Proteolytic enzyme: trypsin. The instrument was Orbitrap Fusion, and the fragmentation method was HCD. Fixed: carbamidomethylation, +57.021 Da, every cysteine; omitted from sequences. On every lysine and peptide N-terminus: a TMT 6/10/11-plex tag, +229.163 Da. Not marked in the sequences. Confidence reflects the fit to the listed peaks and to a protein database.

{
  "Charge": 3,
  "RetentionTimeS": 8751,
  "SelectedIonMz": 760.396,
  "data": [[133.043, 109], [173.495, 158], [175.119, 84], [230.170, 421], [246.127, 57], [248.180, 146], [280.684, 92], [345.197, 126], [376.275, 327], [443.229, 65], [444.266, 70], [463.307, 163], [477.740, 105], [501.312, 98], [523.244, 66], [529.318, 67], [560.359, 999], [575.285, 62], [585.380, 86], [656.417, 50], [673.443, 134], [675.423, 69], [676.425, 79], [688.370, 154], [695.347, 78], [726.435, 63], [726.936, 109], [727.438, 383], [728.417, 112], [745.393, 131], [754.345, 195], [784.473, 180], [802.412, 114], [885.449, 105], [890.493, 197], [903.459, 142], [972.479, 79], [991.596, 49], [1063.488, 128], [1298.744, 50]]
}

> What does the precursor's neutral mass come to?
2278.166 Da, calculated as (m/z − 1.00728) × 3.

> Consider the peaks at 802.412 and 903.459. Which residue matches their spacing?
Spacing 101.047 -> threonine (T), residue mass 101.048.

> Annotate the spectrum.
m/z 376.28: y1 +K
m/z 463.31: y2 +S
m/z 560.36: y3 +P
m/z 280.68: y3++
m/z 673.44: y4 +I
m/z 890.49: y6 +GC
m/z 345.20: b1 +N(+0.98)
m/z 575.29: b3 +ET
m/z 688.37: b4 +L
m/z 745.39: b5 +G
m/z 802.41: b6 +G
m/z 903.46: b7 +T
m/z 1063.49: b8 +C
m/z 656.42: y4-NH3
m/z 885.45: b7-H2O
m/z 133.04: immonium C(cam)
m/z 230.17: intact tag

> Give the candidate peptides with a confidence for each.
N(+0.98)ETLGGTCLNVGCIPSK (99%)

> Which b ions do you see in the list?
b1, b3, b4, b5, b6, b7 and b8.

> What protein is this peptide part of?
Dihydrolipoyl dehydrogenase, mitochondrial (DLD, P09623), residues 73 to 89; it is shared, with other genes numbering 5.

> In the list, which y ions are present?
y1, y2, y3, y4 and y6.

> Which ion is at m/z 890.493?
The identity of the m/z 890.493 peak is y6: the last 6 residues (GCIPSK), charge 1+.